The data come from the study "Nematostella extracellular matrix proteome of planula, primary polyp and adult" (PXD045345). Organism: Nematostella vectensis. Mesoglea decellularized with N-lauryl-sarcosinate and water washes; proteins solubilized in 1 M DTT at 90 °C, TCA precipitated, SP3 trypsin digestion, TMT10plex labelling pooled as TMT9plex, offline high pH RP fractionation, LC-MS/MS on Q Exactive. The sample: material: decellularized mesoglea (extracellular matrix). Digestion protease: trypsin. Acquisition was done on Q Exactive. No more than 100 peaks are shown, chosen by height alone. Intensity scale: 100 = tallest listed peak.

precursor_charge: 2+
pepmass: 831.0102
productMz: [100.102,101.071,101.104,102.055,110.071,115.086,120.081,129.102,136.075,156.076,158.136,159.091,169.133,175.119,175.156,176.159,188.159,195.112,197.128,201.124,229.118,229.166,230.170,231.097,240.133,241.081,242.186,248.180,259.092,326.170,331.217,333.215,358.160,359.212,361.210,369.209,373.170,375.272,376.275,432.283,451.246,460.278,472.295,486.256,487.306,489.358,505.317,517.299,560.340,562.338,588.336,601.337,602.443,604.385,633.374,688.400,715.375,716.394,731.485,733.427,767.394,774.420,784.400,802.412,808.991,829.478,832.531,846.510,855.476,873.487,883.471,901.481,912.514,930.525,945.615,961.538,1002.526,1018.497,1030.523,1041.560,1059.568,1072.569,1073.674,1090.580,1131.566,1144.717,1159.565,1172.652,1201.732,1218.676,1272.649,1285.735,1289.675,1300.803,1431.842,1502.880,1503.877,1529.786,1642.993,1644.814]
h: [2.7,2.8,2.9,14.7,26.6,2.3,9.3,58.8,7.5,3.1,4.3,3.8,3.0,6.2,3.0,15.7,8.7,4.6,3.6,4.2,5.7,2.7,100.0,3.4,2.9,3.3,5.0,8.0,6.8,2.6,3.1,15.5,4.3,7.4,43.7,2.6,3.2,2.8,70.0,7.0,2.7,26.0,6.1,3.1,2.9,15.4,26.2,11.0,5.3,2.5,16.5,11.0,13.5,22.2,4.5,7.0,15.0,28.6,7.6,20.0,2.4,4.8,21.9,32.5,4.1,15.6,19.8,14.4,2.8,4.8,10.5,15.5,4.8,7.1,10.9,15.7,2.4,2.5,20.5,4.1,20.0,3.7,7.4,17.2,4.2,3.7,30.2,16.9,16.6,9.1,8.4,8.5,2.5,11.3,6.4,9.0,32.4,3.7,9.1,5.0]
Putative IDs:
* (+229.16)-MVGAQITELIK(+229.16), 99%
Mods: a TMT 6/10/11-plex tag on the N-terminus and a TMT 6/10/11-plex tag on K11 | Elemental formula: C69[13C]8H135N15[15N]2O20S | Precursor mass error: +3.6 ppm | Intensity explained: 42% | Bond coverage: 9 of 10 | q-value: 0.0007 | Neutral mass: 1660.006 Da
Annotated peaks:
101.071	immonium Q
102.055	immonium E
230.170	whole tag
333.215	a1
361.210	b1
376.275	y1
432.283	a2
460.278	b2
489.358	y2
517.299	b3
560.340	a4
588.336	b4
602.443	y3
688.400	a5
716.394	b5
731.485	y4
912.514	b7-H2O
930.525	b7
945.615	y6
1041.560	b8-H2O
1059.568	b8
1073.674	y7
1144.717	y8
1172.652	b9
1201.732	y9
1285.735	b10
1300.803	y10